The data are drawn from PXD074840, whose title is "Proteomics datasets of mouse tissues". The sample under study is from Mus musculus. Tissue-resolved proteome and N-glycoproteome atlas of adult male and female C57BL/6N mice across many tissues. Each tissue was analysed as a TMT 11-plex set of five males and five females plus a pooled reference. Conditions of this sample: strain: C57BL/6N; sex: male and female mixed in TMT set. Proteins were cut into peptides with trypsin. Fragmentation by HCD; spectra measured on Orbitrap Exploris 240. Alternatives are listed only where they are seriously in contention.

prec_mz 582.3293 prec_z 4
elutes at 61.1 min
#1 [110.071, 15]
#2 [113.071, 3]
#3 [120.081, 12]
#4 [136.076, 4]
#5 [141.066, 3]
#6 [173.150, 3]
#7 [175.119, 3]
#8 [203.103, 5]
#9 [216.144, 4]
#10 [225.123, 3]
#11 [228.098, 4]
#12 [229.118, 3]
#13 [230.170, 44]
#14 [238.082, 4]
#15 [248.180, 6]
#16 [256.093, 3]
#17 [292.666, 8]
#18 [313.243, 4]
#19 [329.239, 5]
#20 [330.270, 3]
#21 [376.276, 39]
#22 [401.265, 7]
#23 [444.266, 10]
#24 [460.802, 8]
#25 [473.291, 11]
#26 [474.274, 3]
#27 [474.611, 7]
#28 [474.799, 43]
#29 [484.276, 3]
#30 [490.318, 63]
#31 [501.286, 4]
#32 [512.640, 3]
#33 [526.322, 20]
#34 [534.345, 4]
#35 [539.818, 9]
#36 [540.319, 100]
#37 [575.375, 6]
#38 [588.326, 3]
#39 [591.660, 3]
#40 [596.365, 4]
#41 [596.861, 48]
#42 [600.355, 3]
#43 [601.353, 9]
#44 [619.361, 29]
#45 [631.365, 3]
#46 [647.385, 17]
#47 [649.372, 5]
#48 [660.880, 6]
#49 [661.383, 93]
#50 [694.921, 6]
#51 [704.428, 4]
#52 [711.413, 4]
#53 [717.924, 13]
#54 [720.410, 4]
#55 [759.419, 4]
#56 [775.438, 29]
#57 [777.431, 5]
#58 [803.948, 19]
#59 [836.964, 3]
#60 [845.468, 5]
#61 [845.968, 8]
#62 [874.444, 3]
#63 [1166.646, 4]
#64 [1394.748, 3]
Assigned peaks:
376.276,y1 +K[TMT6plex]
490.318,y2 +N
619.361,y3 +E
720.410,y4 +T
777.431,y5 +G
329.239,b1 +[TMT6plex]-V
444.266,b2 +D
401.265,b3++ +K[TMT6plex]
474.799,b4++ +F
540.319,b5++ +M
596.861,b6++ +I
661.383,b7++ +E
717.924,b8++ +L
775.438,b9++ +D
803.948,b10++ +G
473.291,y2-NH3
601.353,y3-H2O
759.419,y5-H2O
874.444,y6-H2O
845.468,b11-H2O++
229.118,int. LD
120.081,immonium F
230.170,intact tag
845.968,b11-H2O++ isotope
Proposed peptide: [TMT6plex]-VDK[TMT6plex]FMIELDGTENK[TMT6plex] (99%)
Modifications: a TMT 6/10/11-plex tag on the N-terminus, a TMT 6/10/11-plex tag on K3 and a TMT 6/10/11-plex tag on K14
Calculated monoisotopic mass: 2325.2859 Da
Error: +1.0 ppm
Intensity explained: 74%
Cleavages seen: 13 of 13
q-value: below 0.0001
Source protein: Beta-enolase (Eno3, P21550)
Neutral mass: 2325.288 Da
Order not fixed by the main ion series: none